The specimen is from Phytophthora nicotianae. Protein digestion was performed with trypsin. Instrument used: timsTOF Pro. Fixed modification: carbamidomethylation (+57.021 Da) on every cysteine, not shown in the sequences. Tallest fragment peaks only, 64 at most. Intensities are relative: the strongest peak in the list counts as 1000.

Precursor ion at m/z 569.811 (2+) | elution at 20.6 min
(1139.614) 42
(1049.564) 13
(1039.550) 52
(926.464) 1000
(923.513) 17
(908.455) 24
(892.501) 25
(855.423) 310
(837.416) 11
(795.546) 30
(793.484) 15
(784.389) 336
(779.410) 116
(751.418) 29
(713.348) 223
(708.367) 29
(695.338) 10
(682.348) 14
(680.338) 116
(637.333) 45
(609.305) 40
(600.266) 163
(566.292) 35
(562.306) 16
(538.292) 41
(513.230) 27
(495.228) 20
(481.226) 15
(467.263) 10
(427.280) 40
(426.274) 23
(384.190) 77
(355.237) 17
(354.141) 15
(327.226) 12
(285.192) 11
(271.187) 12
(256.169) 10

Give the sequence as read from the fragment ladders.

A neutral mass of 1137.607 Da follows from the precursor at m/z 569.811 with charge 2+.

Reading from the C-terminal end, the y series starts at water plus a proton (19.018):
y? 384.190: +365.172 = an unresolved gap
y? 513.230: +129.040 = E
y? 600.266: +87.036 = S
y? 713.348: +113.082 = L/I
y? 784.389: +71.041 = A
y? 855.423: +71.034 = A
y? 926.464: +71.041 = A
y? 1039.550: +113.086 = L/I
Going from the last y ion to the whole peptide (MH+): 99.06 = V

b ions: N-terminus first, starting mass one proton (1.007):
b? 355.237: +354.230 = an unresolved gap
b? 426.274: +71.037 = A
b? 892.501: +466.227 = an unresolved gap
From the last b ion up to MH+ less water: 228.10 = a gap that fits D + L/I, or E + V, or M + P, or N + N (order open)

The complement of y 384.190 lies 137.07 from b 892.501: H

Result: VLAAALSEH<gap 228.10>, incomplete where a mass is shown. Mass does not tell L from I, so L stands for either.

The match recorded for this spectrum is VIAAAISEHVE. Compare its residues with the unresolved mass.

Gap 228.10 -> VE (228.111)
Its calculated mass is 1137.603 Da, and the precursor gives 1137.607.

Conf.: 0.99
Interpreted peaks: internal IAA 256.17; internal SEH 354.14; b4 355.24; y3 384.19; b5 426.27; y4-H2O 495.23; y4 513.23; y5 600.27; y6-H2O 695.34; y6 713.35; y7 784.39; y8-H2O 837.42; y8 855.42; b9 892.50; y9-H2O 908.46; y9 926.46; y10 1039.55